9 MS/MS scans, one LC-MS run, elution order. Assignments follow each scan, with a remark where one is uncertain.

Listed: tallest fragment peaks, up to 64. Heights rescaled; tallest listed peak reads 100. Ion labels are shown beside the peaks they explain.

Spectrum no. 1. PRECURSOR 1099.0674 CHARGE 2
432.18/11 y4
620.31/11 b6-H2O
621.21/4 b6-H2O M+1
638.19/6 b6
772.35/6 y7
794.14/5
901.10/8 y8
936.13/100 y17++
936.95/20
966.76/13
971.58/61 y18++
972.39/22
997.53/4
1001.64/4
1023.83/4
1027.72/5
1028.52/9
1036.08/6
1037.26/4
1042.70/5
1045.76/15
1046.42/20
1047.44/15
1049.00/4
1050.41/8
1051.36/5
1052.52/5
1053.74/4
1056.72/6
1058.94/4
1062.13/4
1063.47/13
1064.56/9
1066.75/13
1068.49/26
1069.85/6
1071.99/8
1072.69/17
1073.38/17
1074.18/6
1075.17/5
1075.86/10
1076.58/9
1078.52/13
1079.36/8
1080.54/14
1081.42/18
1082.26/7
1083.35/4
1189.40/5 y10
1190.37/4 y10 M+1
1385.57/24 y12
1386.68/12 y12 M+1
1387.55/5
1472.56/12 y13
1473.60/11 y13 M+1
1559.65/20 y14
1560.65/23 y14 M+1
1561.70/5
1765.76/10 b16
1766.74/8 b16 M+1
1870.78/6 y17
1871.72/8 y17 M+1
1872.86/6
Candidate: (cam)-VVAPTISSPVC(cam)QEQLVEAGR (0.35)
Observed mass: 2196.120 Da

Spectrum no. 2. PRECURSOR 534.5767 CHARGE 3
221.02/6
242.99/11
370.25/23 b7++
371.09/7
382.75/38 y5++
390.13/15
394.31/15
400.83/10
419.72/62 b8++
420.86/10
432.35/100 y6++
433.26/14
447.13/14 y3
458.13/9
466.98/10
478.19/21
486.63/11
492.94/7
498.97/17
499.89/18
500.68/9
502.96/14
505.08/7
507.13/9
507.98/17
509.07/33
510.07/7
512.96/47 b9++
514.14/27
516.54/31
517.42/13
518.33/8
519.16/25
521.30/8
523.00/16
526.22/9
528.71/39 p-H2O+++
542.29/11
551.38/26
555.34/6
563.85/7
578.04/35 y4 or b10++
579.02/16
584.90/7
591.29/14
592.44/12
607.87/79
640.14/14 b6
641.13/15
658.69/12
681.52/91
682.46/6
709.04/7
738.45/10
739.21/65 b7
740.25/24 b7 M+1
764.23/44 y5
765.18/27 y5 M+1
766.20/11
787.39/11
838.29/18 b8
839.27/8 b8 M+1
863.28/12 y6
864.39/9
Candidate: (cam)-HGTDDGVVWMNWK (0.45) / H(cam)GTDDGVVWMNWK (0.15) / HGTDD(cam)GVVWMNWK (0.05) / HGTD(cam)DGVVWMNWK (0.05)
Observed mass: 1600.708 Da

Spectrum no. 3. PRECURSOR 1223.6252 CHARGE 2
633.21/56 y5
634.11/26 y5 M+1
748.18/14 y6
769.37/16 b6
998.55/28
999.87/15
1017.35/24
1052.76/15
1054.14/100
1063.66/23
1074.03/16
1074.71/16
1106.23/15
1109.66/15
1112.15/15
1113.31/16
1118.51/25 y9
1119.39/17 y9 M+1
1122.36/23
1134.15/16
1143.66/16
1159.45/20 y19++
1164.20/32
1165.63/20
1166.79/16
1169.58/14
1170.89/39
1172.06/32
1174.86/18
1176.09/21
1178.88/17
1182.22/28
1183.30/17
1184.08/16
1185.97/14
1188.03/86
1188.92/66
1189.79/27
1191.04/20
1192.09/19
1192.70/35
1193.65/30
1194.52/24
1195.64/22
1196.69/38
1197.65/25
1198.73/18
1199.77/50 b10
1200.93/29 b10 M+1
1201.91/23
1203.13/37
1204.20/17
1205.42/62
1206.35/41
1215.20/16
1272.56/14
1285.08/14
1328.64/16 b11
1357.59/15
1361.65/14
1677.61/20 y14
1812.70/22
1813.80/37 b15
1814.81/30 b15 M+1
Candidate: KIRELETQ(deam)ISELQEDLESER (0.20) / KIRELETQISELQEDLESER as its M+1 isotope (0.20) / KIRELETQISELQ(deam)EDLESER (0.05)
Observed mass: 2445.236 Da

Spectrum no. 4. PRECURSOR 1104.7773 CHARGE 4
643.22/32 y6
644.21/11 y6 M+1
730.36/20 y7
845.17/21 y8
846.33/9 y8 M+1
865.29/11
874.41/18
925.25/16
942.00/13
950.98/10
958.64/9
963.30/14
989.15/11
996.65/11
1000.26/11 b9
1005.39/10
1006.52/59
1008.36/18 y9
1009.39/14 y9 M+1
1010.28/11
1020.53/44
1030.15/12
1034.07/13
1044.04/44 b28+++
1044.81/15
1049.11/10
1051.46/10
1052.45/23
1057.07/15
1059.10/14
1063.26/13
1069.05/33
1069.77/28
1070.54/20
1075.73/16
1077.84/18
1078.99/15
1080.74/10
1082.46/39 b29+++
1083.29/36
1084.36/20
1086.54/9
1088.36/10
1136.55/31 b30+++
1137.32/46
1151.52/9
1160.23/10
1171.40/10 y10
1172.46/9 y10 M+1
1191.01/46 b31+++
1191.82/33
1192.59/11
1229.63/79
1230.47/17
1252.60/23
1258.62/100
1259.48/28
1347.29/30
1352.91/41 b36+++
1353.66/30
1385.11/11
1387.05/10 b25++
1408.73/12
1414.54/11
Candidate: HEAFESDLAAHQDRVEQIAAIAQELNELDYYDSPSVNAR as its M+1 isotope (0.75)
Observed mass: 4415.080 Da (M+1 peak)

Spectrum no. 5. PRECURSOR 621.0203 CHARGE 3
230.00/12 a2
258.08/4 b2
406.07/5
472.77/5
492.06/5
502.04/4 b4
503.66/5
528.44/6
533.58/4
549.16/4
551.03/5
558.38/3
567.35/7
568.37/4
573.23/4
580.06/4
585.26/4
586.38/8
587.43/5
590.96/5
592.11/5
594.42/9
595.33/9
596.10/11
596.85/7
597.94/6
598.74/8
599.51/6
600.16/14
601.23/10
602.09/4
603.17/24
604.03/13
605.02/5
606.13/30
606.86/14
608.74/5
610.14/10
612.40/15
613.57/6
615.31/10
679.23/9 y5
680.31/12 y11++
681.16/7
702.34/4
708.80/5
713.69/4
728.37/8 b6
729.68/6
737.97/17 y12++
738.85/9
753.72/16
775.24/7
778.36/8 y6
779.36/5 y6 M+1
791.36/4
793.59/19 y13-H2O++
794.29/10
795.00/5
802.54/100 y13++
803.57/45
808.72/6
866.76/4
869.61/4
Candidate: (cam)-SIEDLLKNIVKEQFK (0.70)
Observed mass: 1860.039 Da

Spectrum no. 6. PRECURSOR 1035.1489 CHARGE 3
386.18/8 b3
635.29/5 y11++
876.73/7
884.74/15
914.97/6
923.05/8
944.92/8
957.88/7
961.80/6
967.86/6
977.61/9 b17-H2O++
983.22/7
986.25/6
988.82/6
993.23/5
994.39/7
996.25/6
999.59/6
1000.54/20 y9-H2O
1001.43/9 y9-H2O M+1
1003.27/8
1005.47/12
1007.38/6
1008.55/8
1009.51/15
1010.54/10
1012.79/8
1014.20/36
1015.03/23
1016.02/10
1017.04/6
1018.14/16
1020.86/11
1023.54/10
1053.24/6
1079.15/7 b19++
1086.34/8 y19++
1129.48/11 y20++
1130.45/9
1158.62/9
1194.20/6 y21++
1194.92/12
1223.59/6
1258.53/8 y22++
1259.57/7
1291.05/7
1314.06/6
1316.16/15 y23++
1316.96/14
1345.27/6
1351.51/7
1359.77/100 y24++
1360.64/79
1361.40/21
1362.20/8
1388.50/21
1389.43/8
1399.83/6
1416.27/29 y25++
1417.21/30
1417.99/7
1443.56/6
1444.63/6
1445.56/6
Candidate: (cam)-TNISDEESEQATEMLVHNAQNLMQSVK (0.65)
Observed mass: 3102.425 Da

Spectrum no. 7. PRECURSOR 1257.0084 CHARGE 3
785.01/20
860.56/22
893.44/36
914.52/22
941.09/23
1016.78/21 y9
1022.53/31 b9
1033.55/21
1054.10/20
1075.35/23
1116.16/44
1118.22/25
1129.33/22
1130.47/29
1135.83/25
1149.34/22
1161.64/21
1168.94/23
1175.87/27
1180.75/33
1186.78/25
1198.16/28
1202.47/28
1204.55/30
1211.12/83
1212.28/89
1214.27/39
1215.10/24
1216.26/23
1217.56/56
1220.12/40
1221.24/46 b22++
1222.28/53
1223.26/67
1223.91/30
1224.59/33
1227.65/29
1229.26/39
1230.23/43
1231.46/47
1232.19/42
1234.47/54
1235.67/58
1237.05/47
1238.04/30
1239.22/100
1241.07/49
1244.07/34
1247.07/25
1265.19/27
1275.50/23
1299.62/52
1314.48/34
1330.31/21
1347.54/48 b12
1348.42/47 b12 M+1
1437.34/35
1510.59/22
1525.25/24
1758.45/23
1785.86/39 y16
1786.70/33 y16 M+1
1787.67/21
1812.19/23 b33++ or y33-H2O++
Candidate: (cam)-ASHIQLDSLPEVPLLVDVPC(cam)LSAQLDDSILNIVK (0.35)
Observed mass: 3768.003 Da

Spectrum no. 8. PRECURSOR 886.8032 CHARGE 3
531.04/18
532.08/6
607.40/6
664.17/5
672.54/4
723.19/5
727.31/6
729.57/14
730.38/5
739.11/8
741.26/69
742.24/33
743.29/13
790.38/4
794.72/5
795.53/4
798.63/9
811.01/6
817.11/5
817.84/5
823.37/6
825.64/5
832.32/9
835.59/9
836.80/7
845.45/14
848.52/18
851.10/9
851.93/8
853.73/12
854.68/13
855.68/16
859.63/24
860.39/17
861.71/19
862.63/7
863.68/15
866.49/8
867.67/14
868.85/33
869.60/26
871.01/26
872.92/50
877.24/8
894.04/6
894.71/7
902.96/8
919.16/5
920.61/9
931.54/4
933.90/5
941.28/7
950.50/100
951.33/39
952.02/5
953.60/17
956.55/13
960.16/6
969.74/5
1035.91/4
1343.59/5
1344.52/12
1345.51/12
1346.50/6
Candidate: unidentified
Observed mass: 2657.388 Da

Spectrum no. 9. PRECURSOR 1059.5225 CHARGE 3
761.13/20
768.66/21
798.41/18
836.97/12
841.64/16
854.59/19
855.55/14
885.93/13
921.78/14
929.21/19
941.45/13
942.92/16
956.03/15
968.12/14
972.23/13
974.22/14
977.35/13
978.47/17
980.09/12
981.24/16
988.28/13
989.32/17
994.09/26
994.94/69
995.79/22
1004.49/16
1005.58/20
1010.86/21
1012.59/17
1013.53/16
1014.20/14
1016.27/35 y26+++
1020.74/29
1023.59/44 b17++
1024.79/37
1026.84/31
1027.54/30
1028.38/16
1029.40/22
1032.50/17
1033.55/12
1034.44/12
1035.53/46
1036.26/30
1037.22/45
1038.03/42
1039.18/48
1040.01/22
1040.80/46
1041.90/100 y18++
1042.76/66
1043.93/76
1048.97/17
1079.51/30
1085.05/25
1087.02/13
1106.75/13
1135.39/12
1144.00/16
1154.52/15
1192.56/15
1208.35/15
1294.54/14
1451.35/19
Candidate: ELC(cam)EFFGIPMEILPNVRSSSEIYGLM(ox)K as its M+1 isotope (0.30)
Observed mass: 3175.546 Da (M+1 peak)

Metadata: Enzyme used for proteolysis: trypsin. Which fragmentation method? CID. Fragment tolerance: 0.5 m/z.